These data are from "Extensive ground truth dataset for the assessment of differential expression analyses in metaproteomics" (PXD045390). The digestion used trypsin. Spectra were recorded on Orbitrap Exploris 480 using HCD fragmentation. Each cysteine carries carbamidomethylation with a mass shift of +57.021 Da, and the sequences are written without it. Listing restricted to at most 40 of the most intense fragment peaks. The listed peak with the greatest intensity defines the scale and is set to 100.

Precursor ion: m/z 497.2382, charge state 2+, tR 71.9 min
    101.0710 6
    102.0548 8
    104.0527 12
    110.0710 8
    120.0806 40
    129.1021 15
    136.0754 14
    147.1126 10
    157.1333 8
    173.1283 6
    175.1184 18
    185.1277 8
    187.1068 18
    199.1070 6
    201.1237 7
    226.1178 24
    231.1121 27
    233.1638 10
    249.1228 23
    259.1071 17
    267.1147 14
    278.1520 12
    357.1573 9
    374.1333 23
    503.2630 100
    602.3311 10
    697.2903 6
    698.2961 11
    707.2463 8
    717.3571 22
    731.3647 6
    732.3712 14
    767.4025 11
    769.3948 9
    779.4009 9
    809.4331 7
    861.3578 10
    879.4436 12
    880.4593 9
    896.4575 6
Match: EFDVPQMK
Confidence: secure, 99%
Mods: none | Theoretical neutral mass: 992.4637 Da | Mass error: -1.9 ppm | Cleavages seen: 5 of 7
Matched peaks:
- imm. Q, 101.0710
- a1, 102.0548
- imm. M, 104.0527
- imm. F, 120.0806
- y1-H2O, 129.1021
- y1, 147.1126
- int PQ, 226.1178
- a2, 249.1228
- b2-H2O, 259.1071
- y2, 278.1520
- int PQM, 357.1573
- b3-H2O, 374.1333
- y4, 503.2630
- y5, 602.3311
- y6, 717.3571